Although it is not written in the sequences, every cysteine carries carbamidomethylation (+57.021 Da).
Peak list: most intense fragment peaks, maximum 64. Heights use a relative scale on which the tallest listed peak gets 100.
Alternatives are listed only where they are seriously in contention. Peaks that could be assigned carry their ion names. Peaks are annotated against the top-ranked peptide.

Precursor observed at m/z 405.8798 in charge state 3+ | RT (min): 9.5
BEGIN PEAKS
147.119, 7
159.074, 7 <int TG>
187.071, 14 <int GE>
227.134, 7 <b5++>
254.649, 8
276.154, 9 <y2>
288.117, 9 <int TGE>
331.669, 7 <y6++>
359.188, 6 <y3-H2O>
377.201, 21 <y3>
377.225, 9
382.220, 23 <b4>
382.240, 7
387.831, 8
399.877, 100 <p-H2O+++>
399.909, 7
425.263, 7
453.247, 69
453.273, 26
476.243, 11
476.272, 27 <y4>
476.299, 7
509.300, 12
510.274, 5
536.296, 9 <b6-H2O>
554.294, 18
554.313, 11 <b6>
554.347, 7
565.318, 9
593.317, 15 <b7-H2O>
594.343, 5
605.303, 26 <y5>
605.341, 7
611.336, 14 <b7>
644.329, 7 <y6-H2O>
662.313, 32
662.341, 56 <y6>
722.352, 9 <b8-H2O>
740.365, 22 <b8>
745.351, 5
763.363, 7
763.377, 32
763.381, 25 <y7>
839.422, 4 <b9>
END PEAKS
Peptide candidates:
1. RPAGATGEVTEK (prob. 99%)
Mods: none
Chemical formula: C50H86N16O19
Calculated monoisotopic mass: 1214.6255 Da
Mass error: -6.5 ppm
Share of listed intensity explained: 58%
Backbone bonds with an ion: 7 of 11
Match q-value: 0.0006
Order not shown by the fragments: R1-G4, E11-K12

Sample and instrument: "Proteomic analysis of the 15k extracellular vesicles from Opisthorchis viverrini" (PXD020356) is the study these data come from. Sample: Opisthorchis viverrini. Recorded for this sample: material: extracellular vesicles pelleting at 15,000 g (microvesicles); extract: EV cargo (luminal) proteins. Protease for the digest: trypsin. Acquisition was done on TripleTOF 6600.